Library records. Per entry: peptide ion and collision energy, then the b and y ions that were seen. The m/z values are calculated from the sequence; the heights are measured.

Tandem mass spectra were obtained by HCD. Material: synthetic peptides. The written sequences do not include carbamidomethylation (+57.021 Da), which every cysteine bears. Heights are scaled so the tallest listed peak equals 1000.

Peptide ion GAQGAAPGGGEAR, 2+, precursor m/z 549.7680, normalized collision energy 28
[
* 129.066	50 b2
* 175.119	20 y1
* 257.124	110 b3
* 314.146	40 b4
* 322.162	60 y7^2
* 385.183	100 b5
* 456.220	170 b6
* 485.739	90 y11^2
* 546.263	40 y6
* 643.316	1000 y7
* 714.353	330 y8
* 785.390	90 y9
* 842.411	280 y10
]

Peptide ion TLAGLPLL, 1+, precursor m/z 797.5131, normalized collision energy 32
[
* 215.139	110 b2
* 245.186	110 y2
* 286.176	50 b3
* 342.239	1000 y3
* 343.198	320 b4
* 455.323	40 y4
* 456.282	100 b5
* 553.334	40 b6
]

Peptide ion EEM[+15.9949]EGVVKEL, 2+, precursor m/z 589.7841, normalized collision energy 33
[
* 132.102	320 y1
* 259.092	70 b2
* 261.145	90 y2
* 389.239	1000 y3
* 406.128	140 b3
* 460.742	60 y8^2
* 488.308	380 y4
* 587.376	70 y5
* 592.192	40 b5
* 644.398	330 y6
* 691.260	100 b6
* 773.440	170 y7
* 790.329	20 b7
* 920.476	130 y8
* 1047.466	40 b9
* 1049.518	20 y9
]

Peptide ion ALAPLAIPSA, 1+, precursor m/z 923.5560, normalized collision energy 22
[
* 274.140	20 y3
* 387.224	30 y4
* 466.302	60 b5
* 537.340	240 b6
* 650.424	1000 b7
* 668.398	90 y7
* 739.435	20 y8
* 747.476	10 b8
]

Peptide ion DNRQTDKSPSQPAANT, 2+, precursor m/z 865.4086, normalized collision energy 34
[
* 234.108	70 y2
* 305.146	50 y3
* 376.183	20 y4
* 386.178	100 b3
* 473.235	1000 y5
* 514.237	60 b4
* 521.749	30 b9^2
* 565.265	20 b10^2
* 601.294	50 y6
* 615.284	150 b5
* 629.295	130 b11^2
* 677.821	80 b12^2
* 713.339	190 b13^2
* 730.311	450 b6
* 748.858	250 b14^2
* 750.874	20 y14^2
* 785.379	170 y8
* 805.880	220 b15^2
* 807.895	200 y15^2
* 858.406	210 b7
* 872.411	50 y9
* 945.438	180 b8
* 1000.506	60 y10
* 1042.491	20 b9
* 1115.533	10 y11
* 1129.523	50 b10
* 1257.582	390 b11
]